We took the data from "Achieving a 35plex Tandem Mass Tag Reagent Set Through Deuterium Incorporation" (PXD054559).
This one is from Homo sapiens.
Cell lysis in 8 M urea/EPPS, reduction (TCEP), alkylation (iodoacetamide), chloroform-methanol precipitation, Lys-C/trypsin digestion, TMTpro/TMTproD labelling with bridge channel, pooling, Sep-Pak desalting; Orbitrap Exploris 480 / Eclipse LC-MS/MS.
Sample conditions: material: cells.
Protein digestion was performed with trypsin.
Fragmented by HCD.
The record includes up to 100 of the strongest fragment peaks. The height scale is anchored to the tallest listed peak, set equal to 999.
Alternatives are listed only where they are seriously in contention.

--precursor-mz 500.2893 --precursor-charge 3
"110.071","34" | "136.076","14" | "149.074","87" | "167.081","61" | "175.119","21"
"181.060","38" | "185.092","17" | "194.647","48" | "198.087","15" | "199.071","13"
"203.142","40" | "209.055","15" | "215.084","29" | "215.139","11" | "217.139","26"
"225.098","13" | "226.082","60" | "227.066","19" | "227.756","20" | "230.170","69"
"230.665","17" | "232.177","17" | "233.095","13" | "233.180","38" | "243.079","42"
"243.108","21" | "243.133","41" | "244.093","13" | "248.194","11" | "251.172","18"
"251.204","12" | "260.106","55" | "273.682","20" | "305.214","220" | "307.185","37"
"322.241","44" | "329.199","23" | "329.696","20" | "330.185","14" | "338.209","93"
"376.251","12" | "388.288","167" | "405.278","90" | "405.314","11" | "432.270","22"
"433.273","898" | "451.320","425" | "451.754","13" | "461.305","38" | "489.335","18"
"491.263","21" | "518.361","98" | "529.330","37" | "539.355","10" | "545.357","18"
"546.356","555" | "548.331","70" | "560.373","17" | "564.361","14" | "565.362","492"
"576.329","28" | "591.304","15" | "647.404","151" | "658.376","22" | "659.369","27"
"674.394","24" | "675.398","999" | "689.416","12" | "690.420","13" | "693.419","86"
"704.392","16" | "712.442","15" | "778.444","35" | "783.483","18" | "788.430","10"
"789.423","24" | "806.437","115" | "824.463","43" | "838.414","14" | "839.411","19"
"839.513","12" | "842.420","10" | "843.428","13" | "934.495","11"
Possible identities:
1. (tmtpro)-QLEMQNK(tmtpro) | 99%
Modifications: a TMTpro tag on the N-terminus and a TMTpro tag on K7
Elemental formula: C52[13C]14H113N13[15N]4O19S
Monoisotopic mass: 1497.8470 Da
Precursor error: -0.6 ppm
Share of listed intensity explained: 73%
Cleavages seen: 6 of 6
Protein: Kinesin-like protein KIF23 (KIF23, Q02241)
Position in protein: 637-643
Precursor neutral mass: 1497.846 Da
Order not fixed by the main ion series: none
What each peak is: 451.320 -> y(1), 565.362 -> y(2), 693.419 -> y(3), 824.463 -> y(4), 433.273 -> b(1), 546.356 -> b(2), 675.398 -> b(3), 806.437 -> b(4), 934.495 -> b(5), 548.331 -> y(2)-NH3, 529.330 -> b(2)-NH3, 658.376 -> b(3)-NH3, 788.430 -> b(4)-H2O, 405.278 -> a(1), 518.361 -> a(2), 647.404 -> a(3), 778.444 -> a(4), 215.139 -> internal LE-CO, 243.108 -> internal QN, 243.133 -> internal LE, 260.106 -> internal MQ, 305.214 -> intact tag